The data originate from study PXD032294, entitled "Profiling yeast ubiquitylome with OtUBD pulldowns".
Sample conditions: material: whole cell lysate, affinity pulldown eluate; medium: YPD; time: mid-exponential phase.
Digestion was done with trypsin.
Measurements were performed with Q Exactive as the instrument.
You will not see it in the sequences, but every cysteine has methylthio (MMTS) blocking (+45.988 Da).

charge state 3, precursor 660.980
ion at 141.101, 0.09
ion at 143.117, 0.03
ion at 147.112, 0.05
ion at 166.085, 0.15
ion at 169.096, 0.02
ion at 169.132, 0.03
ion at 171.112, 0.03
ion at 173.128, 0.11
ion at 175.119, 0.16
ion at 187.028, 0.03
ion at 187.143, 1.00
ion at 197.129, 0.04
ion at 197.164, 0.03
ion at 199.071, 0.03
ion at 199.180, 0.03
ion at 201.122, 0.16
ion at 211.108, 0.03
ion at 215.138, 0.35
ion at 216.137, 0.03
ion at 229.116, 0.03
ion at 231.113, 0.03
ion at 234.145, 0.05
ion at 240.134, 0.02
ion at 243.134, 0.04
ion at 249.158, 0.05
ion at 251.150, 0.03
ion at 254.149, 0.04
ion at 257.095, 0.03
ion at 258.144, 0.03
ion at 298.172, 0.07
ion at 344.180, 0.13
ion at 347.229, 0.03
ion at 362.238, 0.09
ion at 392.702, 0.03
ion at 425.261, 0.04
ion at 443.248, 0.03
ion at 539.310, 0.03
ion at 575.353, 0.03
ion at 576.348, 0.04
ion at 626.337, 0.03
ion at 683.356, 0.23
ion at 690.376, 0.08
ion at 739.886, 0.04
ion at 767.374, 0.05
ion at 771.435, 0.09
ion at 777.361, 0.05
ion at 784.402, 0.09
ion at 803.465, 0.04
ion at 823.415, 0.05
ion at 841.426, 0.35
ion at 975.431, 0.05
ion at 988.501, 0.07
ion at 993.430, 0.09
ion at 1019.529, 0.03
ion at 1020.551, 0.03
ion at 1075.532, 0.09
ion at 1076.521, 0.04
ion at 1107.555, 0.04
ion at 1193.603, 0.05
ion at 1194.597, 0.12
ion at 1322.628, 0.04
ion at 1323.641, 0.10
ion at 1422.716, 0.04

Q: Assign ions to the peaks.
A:
175.119 → y1
425.261 → y3
539.310 → y4
626.337 → y5
683.356 → y6
784.402 → y7
392.702 → y7++
841.426 → y8
988.501 → y9
1075.532 → y10
777.361 → b7
993.430 → b9
767.374 → y7-NH3
823.415 → y8-H2O
975.431 → b9-H2O

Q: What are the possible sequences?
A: KLSICGEESFGTGSNHIR
Reliability: 99%
Likely co-fragmented peptide: TITLEVESSDTIDNVKSK (3+, m/z 660.34): y1 147.112, b2 215.138, y2 234.145, y3 362.238, y5 575.353, y6 690.376, y7 803.465, y9 1019.529, y11 1193.603